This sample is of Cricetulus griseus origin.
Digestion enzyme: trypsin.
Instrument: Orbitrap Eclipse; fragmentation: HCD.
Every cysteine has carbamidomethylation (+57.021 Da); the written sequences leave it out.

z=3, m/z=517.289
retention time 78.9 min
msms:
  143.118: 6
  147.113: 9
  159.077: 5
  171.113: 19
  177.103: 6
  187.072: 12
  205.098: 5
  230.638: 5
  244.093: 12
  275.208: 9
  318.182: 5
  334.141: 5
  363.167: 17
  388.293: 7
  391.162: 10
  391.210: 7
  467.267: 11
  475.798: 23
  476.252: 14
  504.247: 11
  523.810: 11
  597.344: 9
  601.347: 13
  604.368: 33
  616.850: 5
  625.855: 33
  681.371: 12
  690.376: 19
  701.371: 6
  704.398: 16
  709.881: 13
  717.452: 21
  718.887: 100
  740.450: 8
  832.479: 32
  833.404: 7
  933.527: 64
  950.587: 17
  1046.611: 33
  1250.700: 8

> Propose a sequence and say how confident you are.
IGEGFLTDLSELKK (confidence 99%)

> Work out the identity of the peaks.
* 143.118 = a2
* 147.113 = y1
* 159.077 = internal GE-CO
* 171.113 = b2
* 177.103 = internal GF-CO
* 187.072 = internal GE
* 205.098 = internal GF
* 244.093 = internal GEG
* 275.208 = y2
* 318.182 = internal GFL
* 334.141 = internal EGF
* 388.293 = y3
* 391.162 = internal GEGF
* 467.267 = y8^2
* 476.252 = a5
* 504.247 = b5
* 523.810 = y9^2
* 597.344 = y10^2
* 604.368 = y5
* 616.850 = y11-H2O^2
* 625.855 = y11^2
* 681.371 = y12-H2O^2
* 690.376 = y12^2
* 709.881 = y13-H2O^2
* 717.452 = y6
* 718.887 = y13^2
* 832.479 = y7
* 833.404 = b8
* 933.527 = y8
* 1046.611 = y9
* 1250.700 = y11